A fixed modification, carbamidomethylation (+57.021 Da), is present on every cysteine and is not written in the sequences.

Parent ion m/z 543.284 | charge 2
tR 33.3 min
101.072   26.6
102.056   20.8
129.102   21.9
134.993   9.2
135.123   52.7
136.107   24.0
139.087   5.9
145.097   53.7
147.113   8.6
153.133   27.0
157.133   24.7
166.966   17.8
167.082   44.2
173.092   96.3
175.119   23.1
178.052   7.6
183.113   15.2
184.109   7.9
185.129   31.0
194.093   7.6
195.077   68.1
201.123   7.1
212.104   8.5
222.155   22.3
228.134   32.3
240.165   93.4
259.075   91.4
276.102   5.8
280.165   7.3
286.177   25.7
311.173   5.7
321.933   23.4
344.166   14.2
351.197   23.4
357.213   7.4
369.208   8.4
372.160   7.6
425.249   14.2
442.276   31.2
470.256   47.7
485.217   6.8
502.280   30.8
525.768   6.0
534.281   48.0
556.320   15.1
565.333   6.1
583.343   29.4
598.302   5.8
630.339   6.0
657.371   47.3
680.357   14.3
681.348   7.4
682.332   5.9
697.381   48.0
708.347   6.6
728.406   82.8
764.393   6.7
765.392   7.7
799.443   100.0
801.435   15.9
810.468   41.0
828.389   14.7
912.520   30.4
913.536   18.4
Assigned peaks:
  153.133 y_1
  240.165 y_2
  369.208 y_3
  470.256 y_4
  583.343 y_5
  697.381 y_6
  810.468 y_7
  276.102 b_2
  135.123 y_1-H2O
  136.107 y_1-NH3
  222.155 y_2-H2O
  351.197 y_3-H2O
  565.333 y_5-H2O
  680.357 y_6-NH3
  212.104 b_2-CH4SO
  259.075 b_2-NH3
  372.160 b_3-NH3
  485.217 b_4-H2O
  598.302 b_5-H2O
  828.389 b_7-H2O
  101.072 a_1
  534.281 precursor-H2O++
  102.056 imm E
First choice: QM[+15.9949]INLTESK[+6.0201]
Posterior probability: 0.99
Modifications: oxidation on M2 and a heavy SILAC label on K9
Elemental formula: C38[13C]6H78N12O17S
Monoisotopic mass: 1084.5530 Da
Bond coverage: 7 of 8

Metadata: Organism(s): Mus musculus. The sample: material: embryonic stem cells; silac mix: Tet1 FLAG IP (light) vs empty vector IP (heavy). Digestion enzyme: trypsin. MS2 spectra: HCD, acquired on LTQ Orbitrap Velos.